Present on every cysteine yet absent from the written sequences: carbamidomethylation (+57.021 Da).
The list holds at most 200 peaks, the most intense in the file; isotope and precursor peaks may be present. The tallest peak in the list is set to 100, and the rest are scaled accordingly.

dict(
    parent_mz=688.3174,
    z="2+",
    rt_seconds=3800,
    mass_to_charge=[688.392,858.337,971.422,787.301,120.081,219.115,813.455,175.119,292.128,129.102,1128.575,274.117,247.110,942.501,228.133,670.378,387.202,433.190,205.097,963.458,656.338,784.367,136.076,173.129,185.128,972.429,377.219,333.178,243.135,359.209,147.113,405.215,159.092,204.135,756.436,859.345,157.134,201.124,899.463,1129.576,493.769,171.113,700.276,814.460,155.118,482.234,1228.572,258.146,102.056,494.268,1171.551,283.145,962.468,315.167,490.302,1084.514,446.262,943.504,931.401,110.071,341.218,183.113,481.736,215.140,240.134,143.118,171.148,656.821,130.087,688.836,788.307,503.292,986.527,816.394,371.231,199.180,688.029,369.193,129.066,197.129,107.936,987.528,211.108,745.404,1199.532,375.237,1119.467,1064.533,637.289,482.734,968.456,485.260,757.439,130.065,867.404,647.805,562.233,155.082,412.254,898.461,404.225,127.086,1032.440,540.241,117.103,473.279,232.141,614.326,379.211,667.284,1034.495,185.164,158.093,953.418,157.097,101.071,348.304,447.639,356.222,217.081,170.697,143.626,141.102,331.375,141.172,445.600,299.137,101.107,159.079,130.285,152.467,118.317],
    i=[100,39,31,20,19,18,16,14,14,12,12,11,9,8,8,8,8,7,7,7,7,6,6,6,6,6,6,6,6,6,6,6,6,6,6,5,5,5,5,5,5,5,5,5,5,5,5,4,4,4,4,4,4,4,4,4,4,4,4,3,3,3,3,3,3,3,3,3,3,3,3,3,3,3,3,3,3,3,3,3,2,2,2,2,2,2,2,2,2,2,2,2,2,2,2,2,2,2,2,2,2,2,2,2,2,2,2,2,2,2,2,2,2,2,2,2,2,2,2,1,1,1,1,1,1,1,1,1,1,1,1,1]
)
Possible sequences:
1. FGSIIASCSYDR: 0.99
Modifications: only the fixed ones
Matched intensity: 31%
Backbone bonds with an ion: 9 of 11
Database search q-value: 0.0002
Neutral mass: 1374.620 Da
Peak labels:
175.12 y1
540.24 y4
700.28 y5
787.30 y6
858.34 y7
971.42 y8
1084.51 y9
1171.55 y10
1228.57 y11
205.10 b2
292.13 b3
405.22 b4
158.09 y1-NH3
953.42 y8-H2O
274.12 b3-H2O
387.20 b4-H2O
377.22 a4
371.23 int(GSII)
120.08 imm F
136.08 imm Y
788.31 y6 isotope
859.35 y7 isotope
972.43 y8 isotope
Likely interfering peptide: IGSSTM(ox)FEEFGR, 2+, precursor 688.81. Ions: b2 171.11, y2 232.14, b3 258.15, y3 379.21, y5 637.29, y6 784.37, y7 931.40, y8 1032.44

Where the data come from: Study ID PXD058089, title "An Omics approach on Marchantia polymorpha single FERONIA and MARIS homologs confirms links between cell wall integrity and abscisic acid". Sample source (organism): Marchantia polymorpha. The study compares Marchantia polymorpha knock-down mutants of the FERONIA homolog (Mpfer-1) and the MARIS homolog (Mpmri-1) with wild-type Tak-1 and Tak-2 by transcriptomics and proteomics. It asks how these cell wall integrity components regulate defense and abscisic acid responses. Sample conditions: run type: fraction series; material: thallus with rhizoids; pooled conditions: Tak-1, Tak-2, Mpfer-1, Mpmri-1; extract: strong cation exchange fractionation; fraction: SCX fraction 7. Protease for the digest: trypsin. Instrument = Q Exactive Plus; fragmentation = HCD.